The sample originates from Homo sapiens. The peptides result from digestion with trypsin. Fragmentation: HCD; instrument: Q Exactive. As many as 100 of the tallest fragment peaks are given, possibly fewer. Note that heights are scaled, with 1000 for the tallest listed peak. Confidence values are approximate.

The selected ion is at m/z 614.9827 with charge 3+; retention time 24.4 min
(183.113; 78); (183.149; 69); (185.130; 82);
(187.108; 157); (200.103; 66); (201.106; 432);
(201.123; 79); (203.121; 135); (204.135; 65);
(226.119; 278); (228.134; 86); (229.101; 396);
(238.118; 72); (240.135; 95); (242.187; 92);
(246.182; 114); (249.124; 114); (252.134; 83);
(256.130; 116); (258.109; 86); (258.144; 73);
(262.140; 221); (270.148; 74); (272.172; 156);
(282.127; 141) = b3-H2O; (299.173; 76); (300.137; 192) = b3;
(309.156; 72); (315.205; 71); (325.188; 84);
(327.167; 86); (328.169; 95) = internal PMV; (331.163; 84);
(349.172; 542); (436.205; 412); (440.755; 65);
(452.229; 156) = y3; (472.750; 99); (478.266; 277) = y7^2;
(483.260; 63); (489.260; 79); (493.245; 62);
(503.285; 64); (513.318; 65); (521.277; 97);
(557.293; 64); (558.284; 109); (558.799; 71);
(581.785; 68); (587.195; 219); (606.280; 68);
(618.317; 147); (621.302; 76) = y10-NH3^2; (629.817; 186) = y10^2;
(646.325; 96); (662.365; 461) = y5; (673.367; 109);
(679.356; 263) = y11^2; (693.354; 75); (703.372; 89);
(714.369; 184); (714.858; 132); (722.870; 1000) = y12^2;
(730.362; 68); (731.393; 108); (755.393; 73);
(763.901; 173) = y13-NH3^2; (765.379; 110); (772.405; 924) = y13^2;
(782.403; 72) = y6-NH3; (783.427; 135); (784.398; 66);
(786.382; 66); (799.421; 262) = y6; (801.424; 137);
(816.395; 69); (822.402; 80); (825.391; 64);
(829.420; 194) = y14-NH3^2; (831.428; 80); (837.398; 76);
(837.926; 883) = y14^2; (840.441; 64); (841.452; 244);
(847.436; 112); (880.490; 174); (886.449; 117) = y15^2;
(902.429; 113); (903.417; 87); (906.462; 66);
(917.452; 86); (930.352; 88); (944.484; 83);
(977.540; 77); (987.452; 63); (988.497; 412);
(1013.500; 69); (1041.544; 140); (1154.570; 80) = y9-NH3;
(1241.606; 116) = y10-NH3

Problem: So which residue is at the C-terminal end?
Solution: That is arginine (R).

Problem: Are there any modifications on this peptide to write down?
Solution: Negative.

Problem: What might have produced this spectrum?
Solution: APMVSVSSERHPLYNR [very strong, 99%]